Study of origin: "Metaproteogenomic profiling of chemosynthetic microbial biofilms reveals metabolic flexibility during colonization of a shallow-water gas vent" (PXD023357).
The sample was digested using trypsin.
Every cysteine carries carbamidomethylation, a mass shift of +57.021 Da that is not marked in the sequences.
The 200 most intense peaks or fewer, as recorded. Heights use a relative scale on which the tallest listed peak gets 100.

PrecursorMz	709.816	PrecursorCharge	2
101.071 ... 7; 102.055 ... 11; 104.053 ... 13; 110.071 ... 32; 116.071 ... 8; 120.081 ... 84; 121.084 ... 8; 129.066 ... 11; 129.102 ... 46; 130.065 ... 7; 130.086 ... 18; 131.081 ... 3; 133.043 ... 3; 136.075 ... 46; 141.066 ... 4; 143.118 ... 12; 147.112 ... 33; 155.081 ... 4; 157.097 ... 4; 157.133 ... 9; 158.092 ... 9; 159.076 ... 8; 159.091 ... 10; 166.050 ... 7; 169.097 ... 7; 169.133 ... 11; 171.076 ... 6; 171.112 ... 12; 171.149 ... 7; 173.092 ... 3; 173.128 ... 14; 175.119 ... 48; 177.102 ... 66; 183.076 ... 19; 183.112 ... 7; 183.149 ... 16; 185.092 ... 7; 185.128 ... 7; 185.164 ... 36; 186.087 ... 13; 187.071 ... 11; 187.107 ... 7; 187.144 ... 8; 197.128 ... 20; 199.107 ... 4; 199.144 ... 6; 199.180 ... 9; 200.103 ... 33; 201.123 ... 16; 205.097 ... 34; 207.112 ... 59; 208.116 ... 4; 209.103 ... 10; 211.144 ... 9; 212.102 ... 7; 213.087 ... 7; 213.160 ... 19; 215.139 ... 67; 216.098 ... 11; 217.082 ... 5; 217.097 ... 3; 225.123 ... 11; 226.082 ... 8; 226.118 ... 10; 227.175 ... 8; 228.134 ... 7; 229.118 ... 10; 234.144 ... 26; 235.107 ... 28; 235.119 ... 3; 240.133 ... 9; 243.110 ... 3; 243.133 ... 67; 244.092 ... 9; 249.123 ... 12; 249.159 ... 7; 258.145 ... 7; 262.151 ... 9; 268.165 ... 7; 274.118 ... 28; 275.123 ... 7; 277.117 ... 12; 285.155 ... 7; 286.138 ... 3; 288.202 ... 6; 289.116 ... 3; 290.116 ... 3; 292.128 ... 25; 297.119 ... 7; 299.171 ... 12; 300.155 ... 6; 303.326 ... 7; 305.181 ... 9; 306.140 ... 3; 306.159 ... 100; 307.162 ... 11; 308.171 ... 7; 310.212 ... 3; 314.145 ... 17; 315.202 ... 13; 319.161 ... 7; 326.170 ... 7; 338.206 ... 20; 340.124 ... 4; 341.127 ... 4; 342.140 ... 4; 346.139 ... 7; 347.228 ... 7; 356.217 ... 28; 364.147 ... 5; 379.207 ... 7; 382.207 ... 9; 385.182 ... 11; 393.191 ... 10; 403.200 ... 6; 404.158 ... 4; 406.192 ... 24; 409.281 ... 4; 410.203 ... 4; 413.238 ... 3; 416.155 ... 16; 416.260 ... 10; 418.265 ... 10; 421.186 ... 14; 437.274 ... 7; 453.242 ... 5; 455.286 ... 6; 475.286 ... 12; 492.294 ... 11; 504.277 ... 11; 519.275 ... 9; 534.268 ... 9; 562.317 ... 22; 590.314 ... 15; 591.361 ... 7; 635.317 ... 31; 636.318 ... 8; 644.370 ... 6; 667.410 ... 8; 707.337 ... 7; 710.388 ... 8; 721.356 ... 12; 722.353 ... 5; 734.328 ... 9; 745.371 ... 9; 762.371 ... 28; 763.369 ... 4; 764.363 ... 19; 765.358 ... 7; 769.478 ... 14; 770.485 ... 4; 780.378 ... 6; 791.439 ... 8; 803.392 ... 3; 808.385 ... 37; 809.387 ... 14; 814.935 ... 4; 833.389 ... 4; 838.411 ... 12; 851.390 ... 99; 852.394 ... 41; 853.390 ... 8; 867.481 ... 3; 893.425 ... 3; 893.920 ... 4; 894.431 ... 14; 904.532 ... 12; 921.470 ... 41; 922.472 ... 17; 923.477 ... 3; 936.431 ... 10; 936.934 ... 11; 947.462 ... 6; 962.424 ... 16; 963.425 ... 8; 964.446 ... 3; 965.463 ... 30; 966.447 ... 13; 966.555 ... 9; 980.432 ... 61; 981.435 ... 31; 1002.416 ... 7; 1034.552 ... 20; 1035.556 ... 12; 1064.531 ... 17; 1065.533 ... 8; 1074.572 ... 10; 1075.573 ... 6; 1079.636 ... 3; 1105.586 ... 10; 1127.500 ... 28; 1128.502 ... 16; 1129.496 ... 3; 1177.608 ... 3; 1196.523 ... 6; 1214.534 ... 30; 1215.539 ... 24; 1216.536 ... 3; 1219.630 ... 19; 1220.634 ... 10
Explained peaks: 175.119 = y_1, 306.159 = y_2, 421.186 = y_3, 534.268 = y_4, 635.317 = y_5, 764.363 = y_6, 851.390 = y_7, 980.432 = y_8, 1127.500 = y_9, 1214.534 = y_10, 205.097 = b_2, 292.128 = b_3, 158.092 = y_1-NH3, 404.158 = y_3-NH3, 962.424 = y_8-H2O, 1196.523 = y_10-H2O, 274.118 = b_3-H2O, 177.102 = a_2, 346.139 = int. SFE-H2O, 364.147 = int. SFE, 102.055 = immonium E, 104.053 = immonium M, 120.081 = immonium F, 121.084 = immonium F 13C, 275.123 = b_3-H2O 13C, 307.162 = y_2 13C, 636.318 = y_5 13C, 852.394 = y_7 13C, 853.390 = y_7 13C2, 963.425 = y_8-H2O 13C, 981.435 = y_8 13C, 1128.502 = y_9 13C, 1129.496 = y_9 13C2, 1215.539 = y_10 13C, 1216.536 = y_10 13C2
Call: GFSFESETLDMR
Probability: 99%
Elemental formula: C61H91N15O22S
Explained intensity: 32%
Cleavages seen: 10 of 11
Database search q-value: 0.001
Observed mass: 1417.617 Da